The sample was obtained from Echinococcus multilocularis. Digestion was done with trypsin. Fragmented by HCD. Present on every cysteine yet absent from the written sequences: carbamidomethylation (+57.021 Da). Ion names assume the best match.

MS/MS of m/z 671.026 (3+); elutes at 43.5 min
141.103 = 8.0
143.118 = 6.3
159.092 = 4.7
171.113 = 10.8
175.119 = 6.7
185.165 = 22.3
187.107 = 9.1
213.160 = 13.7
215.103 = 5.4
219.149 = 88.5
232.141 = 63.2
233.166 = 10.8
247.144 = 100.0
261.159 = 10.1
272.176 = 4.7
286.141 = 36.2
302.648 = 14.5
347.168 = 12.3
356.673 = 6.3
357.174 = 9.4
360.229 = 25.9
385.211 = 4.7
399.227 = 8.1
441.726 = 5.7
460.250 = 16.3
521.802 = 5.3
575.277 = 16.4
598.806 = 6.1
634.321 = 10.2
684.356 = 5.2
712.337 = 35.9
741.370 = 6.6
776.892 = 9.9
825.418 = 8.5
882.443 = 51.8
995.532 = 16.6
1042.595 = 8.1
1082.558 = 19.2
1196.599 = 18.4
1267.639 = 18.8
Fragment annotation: 175.119 is y1 +R | 232.141 is y2 +G | 347.168 is y3 +D | 460.250 is y4 +I | 575.277 is y5 +D | 712.337 is y6 +H | 356.673 is y6 2+ | 825.418 is y7 +I | 882.443 is y8 +G | 441.726 is y8 2+ | 995.532 is y9 +L | 1082.558 is y10 +S | 1196.599 is y11 +N | 598.806 is y11 2+ | 1267.639 is y12 +A | 634.321 is y12 2+ | 741.370 is y14 2+ +DV | 776.892 is y15 2+ +A | 247.144 is b2 +VF | 360.229 is b3 +I | 219.149 is a2 | 143.118 is internal VA-CO | 171.113 is internal VA | 185.165 is internal IV-CO | 187.107 is internal DV-CO | 213.160 is internal IV | 215.103 is internal DV | 233.166 is internal FI-CO | 261.159 is internal FI | 286.141 is internal VAD | 357.174 is internal ADVA | 385.211 is internal VADV | 399.227 is internal IVAD
Top candidate: VFIVADVANSLGIHDIDGR 99%
Elemental formula: C89H143N25O28
Matched intensity: 93%
Taxon: Echinococcus multilocularis